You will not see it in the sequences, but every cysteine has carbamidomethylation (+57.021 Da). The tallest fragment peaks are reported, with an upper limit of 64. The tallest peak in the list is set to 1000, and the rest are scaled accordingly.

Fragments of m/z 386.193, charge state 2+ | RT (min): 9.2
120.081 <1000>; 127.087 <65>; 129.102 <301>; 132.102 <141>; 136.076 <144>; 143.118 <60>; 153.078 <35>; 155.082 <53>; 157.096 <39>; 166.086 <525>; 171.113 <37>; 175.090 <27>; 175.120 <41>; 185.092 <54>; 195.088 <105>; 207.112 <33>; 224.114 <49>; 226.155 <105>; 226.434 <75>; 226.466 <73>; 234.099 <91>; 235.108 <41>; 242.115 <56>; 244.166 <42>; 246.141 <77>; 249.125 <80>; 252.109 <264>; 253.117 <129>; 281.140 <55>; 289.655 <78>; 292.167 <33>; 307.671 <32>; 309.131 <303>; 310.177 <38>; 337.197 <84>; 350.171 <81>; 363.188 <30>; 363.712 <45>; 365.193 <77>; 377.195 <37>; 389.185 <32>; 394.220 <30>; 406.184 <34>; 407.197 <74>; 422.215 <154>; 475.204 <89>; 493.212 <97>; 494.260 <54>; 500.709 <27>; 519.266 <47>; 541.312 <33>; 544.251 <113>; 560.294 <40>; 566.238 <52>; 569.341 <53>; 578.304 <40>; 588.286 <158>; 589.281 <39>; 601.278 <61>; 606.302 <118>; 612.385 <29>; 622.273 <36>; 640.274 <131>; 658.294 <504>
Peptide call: LGGHGPSF
Reliability: near certain
Mods: none | Monoisotopic mass: 770.3711 Da | Matched intensity: 64% | Backbone bonds with an ion: 7 of 7 | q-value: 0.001 | Protein match: X-ray repair cross-complementing protein 5 (XRCC5, P13010) | Observed mass: 770.371 Da | Termini: one end was not made by the enzyme
Peak assignments: y1 166.086, y2 253.117, y3 350.171, y4 407.197, y5 544.251, y6 601.278, y7 658.294, b2 171.113, b4 365.193, b5 422.215, b6 519.266, b7 606.302, y2-H2O 235.108, y4-H2O 389.185, b7-H2O 588.286, a2 143.118, a4 337.197, a5 394.220, a7 578.304, internal GP-CO 127.087, internal GP 155.082, internal PS-CO 157.096, internal PS 185.092, internal GH 195.088, internal GPS 242.115, internal GGH 252.109, internal GGHG 309.131, imm. F 120.081

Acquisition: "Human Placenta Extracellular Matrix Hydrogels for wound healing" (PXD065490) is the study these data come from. Sample species: Homo sapiens. Sample conditions: material: decellularized placental extracellular matrix. The digesting enzyme was trypsin. Acquisition was done on Orbitrap Exploris 480.